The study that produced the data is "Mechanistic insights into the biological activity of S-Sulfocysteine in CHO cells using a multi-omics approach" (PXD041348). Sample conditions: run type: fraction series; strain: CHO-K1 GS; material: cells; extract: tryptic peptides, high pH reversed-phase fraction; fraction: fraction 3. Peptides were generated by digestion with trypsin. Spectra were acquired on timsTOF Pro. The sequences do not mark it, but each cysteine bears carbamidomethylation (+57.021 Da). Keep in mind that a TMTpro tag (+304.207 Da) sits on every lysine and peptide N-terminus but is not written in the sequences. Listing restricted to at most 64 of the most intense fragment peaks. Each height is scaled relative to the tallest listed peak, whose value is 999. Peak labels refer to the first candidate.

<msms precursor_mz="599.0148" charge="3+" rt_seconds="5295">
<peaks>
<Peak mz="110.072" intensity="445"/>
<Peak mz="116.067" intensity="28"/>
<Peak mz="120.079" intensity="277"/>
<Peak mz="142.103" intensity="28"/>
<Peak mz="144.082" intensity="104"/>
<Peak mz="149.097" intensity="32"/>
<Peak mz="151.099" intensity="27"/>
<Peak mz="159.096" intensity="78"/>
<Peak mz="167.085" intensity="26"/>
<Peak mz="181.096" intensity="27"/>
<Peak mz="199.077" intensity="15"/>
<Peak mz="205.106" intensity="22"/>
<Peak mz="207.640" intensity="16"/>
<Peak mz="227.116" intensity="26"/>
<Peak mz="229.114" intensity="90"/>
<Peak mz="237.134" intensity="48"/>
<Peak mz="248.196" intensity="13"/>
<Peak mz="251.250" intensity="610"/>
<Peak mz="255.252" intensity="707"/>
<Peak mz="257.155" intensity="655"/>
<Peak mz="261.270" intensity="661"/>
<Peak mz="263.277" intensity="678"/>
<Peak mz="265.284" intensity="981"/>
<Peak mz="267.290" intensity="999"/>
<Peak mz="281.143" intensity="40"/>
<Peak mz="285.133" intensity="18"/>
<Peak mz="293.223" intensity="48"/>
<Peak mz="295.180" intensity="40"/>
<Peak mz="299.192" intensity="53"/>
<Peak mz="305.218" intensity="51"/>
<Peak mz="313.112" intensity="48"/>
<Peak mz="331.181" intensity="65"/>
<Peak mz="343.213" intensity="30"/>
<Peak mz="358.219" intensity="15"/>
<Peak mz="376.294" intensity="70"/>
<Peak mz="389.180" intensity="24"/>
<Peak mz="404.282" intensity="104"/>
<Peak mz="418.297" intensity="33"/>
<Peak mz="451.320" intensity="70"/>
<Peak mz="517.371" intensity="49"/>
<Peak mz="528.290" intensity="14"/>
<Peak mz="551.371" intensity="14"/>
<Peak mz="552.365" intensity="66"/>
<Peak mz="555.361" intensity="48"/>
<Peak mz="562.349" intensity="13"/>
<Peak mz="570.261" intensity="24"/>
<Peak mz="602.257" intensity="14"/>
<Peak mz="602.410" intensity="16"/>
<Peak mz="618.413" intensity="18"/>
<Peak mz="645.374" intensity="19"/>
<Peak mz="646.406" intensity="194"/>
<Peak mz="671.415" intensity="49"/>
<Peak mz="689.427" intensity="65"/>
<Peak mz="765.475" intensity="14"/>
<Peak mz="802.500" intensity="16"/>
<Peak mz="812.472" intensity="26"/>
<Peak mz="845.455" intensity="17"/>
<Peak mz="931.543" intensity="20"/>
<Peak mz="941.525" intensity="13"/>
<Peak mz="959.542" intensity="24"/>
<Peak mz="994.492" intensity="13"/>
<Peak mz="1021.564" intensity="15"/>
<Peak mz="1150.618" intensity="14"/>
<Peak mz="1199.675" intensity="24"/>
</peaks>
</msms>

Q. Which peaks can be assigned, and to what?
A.
| m/z | ion |
|---|---|
| 451.320 | y1+ |
| 552.365 | y2+ |
| 689.427 | y3+ |
| 404.282 | b1+ |
| 517.371 | b2+ |
| 646.406 | b3+ |
| 959.542 | b6+ |
| 671.415 | y3-H2O+ |
| 812.472 | b5-H2O+ |
| 941.525 | b6-H2O+ |
| 376.294 | a1+ |
| 618.413 | a3+ |
| 931.543 | a6+ |
| 110.072 | imm(H) |
| 120.079 | imm(F) |

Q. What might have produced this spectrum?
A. VIEPSEFHTK, 99%

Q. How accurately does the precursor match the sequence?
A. Theoretical m/z 599.0130; mass error +2.9 ppm.